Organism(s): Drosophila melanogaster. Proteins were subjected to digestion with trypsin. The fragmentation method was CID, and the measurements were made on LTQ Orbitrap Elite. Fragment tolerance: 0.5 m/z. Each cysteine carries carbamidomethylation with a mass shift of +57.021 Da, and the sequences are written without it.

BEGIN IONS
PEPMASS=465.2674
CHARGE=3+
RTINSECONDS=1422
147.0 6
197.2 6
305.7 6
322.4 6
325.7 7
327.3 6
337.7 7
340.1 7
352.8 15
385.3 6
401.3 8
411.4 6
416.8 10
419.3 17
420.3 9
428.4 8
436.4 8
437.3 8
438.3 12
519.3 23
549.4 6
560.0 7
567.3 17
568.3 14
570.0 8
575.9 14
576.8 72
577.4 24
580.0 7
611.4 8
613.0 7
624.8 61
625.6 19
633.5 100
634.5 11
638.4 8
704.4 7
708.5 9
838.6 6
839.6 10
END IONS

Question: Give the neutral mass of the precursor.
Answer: The expression (m/z − 1.00728) × 3 evaluates to 1392.780 Da.

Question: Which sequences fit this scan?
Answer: KLDAQLNRPPNK (very high)

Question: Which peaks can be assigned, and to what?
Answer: 147.0 -> y1 | 611.4 -> y5 | 838.6 -> y7 | 576.8 -> y10++ | 633.5 -> y11++ | 428.4 -> b4 | 567.3 -> b10++ | 624.8 -> b11++ | 437.3 -> y4-H2O | 438.3 -> y4-NH3 | 416.8 -> b11+++ or y11-H2O+++

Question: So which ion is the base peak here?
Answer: That's y11++ at m/z 633.5, in other words the last 11 residues (LDAQLNRPPNK), charge 2+.